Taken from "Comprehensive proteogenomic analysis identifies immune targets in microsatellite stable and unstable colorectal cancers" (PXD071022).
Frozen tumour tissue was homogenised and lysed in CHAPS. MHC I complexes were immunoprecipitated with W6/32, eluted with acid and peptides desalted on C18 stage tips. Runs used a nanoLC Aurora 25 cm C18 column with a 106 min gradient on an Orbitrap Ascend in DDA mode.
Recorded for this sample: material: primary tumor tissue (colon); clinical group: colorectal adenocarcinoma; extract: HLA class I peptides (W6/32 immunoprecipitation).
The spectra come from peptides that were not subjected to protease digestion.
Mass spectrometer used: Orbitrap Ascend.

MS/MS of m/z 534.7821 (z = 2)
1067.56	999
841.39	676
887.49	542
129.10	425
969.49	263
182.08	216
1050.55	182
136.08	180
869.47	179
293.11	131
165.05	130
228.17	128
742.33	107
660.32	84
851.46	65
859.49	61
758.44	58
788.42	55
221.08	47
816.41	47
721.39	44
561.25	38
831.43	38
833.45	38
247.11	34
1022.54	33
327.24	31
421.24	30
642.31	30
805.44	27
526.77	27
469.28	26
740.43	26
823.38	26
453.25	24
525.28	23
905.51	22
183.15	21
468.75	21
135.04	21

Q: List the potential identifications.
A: VKVKDSTEY
Certainty: high, 99%
Alternatives: n/a

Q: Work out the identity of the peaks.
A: 841.39 y7+, 887.49 b8+, 969.49 y8+, 182.08 y1+, 136.08 immonium Y, 869.47 b8-H2O+, 293.11 y2-H2O+, 228.17 b2+, 742.33 y6+, 859.49 a8+, 758.44 b7+, 327.24 b3+, 740.43 b7-H2O+, 823.38 y7-H2O+